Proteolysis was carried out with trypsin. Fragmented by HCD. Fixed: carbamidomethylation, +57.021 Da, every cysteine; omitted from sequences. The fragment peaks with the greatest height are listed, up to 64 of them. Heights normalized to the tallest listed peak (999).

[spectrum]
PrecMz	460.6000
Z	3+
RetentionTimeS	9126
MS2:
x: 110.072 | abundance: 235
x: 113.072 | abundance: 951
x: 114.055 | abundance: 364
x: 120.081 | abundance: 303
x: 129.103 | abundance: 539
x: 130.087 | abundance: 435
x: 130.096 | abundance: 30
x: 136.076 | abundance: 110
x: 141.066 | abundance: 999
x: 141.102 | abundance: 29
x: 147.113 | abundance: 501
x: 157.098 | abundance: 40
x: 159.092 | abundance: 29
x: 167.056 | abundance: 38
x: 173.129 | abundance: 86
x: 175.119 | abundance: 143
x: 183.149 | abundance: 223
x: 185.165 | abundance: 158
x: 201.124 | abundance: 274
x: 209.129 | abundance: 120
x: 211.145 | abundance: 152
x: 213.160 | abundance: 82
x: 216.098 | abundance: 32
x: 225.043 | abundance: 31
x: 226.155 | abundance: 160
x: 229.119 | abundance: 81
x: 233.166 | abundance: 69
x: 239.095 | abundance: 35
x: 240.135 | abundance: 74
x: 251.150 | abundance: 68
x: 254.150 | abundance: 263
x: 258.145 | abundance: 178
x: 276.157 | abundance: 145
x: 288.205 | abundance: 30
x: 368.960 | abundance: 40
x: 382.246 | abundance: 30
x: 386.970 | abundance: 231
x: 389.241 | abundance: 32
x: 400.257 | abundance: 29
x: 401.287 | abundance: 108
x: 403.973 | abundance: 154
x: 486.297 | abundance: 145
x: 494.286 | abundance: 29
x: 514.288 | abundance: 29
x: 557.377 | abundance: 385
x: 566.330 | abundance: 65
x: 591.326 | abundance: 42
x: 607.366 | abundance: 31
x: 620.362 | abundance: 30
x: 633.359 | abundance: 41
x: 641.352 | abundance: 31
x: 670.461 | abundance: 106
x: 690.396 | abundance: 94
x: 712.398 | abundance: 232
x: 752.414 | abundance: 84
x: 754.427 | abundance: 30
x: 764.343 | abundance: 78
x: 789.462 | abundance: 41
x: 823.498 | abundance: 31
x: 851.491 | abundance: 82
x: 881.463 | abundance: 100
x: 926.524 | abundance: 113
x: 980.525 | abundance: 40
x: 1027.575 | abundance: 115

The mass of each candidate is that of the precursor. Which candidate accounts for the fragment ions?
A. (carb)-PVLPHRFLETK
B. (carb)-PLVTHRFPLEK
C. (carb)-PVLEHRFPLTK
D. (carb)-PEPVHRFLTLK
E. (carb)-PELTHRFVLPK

The peptide is (carb)-PLVTHRFPLEK (B). Compare the matched b and y ions: 6 for A, 13 for B, 6 for C, 3 for D and 3 for E.

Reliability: 0.99
Assigned peaks:
147.113 y1
276.157 y2
389.241 y3
486.297 y4
633.359 y5
789.462 y6
926.524 y7
1027.575 y8
514.288 y8++
620.362 y10++
141.066 b1
254.150 b2
591.326 b5
129.103 y1-H2O
130.087 y1-NH3
258.145 y2-H2O
113.072 a1
226.155 a2
690.396 precursor++
173.129 internal VT-CO
183.149 internal PL-CO
185.165 internal LV-CO
201.124 internal VT
211.145 internal PL
213.160 internal LV
494.286 internal VTHR
110.072 immonium H
120.081 immonium F